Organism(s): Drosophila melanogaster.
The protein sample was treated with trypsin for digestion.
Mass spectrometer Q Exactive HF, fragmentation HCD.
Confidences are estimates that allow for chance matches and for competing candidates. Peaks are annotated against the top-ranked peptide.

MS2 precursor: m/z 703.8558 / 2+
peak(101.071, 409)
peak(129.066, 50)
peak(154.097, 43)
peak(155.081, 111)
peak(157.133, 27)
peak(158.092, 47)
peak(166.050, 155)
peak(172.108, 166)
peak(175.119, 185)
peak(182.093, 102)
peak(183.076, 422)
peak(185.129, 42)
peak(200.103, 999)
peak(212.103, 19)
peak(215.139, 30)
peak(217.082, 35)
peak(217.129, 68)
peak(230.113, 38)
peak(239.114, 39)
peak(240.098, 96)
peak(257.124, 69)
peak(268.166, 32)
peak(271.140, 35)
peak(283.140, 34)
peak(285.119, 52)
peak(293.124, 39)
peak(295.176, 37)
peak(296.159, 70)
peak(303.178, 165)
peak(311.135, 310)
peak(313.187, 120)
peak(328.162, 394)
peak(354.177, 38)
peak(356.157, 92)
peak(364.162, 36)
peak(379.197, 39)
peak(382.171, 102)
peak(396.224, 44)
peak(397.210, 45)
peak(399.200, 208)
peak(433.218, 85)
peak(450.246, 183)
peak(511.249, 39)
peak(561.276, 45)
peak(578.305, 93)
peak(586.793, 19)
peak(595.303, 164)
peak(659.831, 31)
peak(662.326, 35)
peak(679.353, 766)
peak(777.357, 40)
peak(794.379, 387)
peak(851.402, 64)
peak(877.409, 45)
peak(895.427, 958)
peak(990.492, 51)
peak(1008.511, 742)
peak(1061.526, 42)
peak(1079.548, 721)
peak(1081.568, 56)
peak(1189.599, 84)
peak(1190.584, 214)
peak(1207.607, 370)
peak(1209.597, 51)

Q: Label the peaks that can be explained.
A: y1 175.119, y3 303.178, y4 450.246, y5 578.305, y6 679.353, y7 794.379, y8 895.427, y9 1008.511, y10 1079.548, y11 1207.607, b2 200.103, b3 328.162, b4 399.200, y1-NH3 158.092, y4-NH3 433.218, y5-NH3 561.276, y6-NH3 662.326, y7-NH3 777.357, y8-H2O 877.409, y9-H2O 990.492, y11-H2O 1189.599, y11-NH3 1190.584, y11-H2O 2+ 595.303, b2-H2O 182.093, b2-NH3 183.076, b3-NH3 311.135, b4-NH3 382.171, a2 172.108, int(GA) 129.066, int(AL-CO) 157.133, int(AL) 185.129, int(TQ-H2O) 212.103, int(LT) 215.139, int(TD) 217.082, int(TQ) 230.113, int(QQ) 257.124, int(QAL) 313.187, Imm-Q 101.071

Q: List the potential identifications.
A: AQQALTDTQFGAR, very strong, 99%

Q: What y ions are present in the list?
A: y1, y3, y4, y5, y6, y7, y8, y9, y10 and y11.